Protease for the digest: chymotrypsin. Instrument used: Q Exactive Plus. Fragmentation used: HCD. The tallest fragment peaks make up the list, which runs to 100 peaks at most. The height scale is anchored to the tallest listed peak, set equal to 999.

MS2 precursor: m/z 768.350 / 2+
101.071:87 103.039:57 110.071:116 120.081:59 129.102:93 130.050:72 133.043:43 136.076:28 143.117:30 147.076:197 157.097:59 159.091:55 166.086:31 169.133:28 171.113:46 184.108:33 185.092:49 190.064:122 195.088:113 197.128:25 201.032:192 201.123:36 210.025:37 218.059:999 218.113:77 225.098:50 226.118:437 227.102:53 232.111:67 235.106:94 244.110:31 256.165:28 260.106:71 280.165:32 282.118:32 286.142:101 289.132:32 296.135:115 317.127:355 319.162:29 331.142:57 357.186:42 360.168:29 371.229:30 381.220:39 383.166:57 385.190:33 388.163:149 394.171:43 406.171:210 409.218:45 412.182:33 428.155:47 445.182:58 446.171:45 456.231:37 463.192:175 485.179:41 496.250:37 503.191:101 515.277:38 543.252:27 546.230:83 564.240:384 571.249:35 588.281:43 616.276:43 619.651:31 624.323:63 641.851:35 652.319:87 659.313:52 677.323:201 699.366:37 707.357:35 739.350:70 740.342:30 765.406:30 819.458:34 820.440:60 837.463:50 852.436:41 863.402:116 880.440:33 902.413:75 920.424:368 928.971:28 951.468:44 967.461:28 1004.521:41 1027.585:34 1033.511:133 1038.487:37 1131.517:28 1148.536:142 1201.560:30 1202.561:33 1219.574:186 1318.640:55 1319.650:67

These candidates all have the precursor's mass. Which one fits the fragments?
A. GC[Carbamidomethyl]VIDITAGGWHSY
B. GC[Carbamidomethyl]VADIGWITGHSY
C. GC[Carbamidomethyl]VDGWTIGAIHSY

B; GC[Carbamidomethyl]VADIGWITGHSY.

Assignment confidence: near certain
Ions assigned:
- 406.17: y3
- 463.19: y4
- 564.24: y5
- 677.32: y6
- 863.40: y7
- 920.42: y8
- 1033.51: y9
- 1148.54: y10
- 1219.57: y11
- 1318.64: y12
- 218.06: b2
- 317.13: b3
- 388.16: b4
- 503.19: b5
- 616.28: b6
- 445.18: y4-H2O
- 546.23: y5-H2O
- 659.31: y6-H2O
- 902.41: y8-H2O
- 1201.56: y11-H2O
- 485.18: b5-H2O
- 190.06: a2
- 289.13: a3
- 360.17: a4
- 588.28: a6
- 143.12: internal VA-CO
- 171.11: internal VA
- 195.09: internal GH
- 225.10: internal HS
- 232.11: internal C[Carbamidomethyl]V-CO
- 244.11: internal GW
- 260.11: internal C[Carbamidomethyl]V
- 282.12: internal GHS
- 286.14: internal VAD
- 296.14: internal TGH
- 331.14: internal C[Carbamidomethyl]VA
- 383.17: internal TGHS
- 409.22: internal ITGH
- 446.17: internal C[Carbamidomethyl]VAD
- 110.07: imm. H
- 133.04: imm. C(cam)
- 136.08: imm. Y
- 159.09: imm. W
- 1202.56: y11-H2O 13C
- 1319.65: y12 13C